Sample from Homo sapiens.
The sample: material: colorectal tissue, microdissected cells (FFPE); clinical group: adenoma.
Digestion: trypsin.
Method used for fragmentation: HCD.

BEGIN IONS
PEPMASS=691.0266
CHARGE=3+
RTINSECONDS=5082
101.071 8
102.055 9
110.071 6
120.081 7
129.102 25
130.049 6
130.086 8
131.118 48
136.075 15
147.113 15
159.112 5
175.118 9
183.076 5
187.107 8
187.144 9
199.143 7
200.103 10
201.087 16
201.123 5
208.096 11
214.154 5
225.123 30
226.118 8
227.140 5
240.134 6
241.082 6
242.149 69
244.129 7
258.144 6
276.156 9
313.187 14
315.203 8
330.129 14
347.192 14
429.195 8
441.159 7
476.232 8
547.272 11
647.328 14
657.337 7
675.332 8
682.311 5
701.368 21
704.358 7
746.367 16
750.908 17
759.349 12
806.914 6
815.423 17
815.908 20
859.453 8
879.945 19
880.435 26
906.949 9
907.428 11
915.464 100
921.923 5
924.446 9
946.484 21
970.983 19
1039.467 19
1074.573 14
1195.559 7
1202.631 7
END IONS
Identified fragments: [(101.071, "Q immonium"), (102.055, "E immonium"), (129.102, "y1-H2O"), (130.086, "y1-NH3"), (147.113, "y1"), (183.076, "internal AE-H2O"), (200.103, "internal QA"), (201.087, "internal AE"), (201.123, "internal SL"), (214.154, "a2"), (225.123, "b2-NH3"), (242.149, "b2"), (258.144, "y2-H2O"), (276.156, "y2"), (313.187, "b3"), (330.129, "internal AEE"), (347.192, "y3"), (429.195, "internal AEEV"), (476.232, "y4"), (547.272, "y5"), (657.337, "y12-NH3^2"), (675.332, "y6"), (701.368, "y13^2"), (746.367, "y7"), (750.908, "y14^2"), (806.914, "y15-NH3^2"), (815.423, "y15^2"), (859.453, "y8"), (879.945, "y16^2"), (906.949, "y17-NH3^2"), (915.464, "y17^2"), (946.484, "y9"), (970.983, "y18-NH3^2"), (1074.573, "y10"), (1202.631, "y11")]
Putative peptide: LQAEEVAQQKSLAQAEAEK
Conf.: secure
Modified residues: none; Share of listed intensity explained: 65%; Cleavages seen: 16 of 18; From protein: Plectin (PLEC, Q15149); Observed mass: 2070.058 Da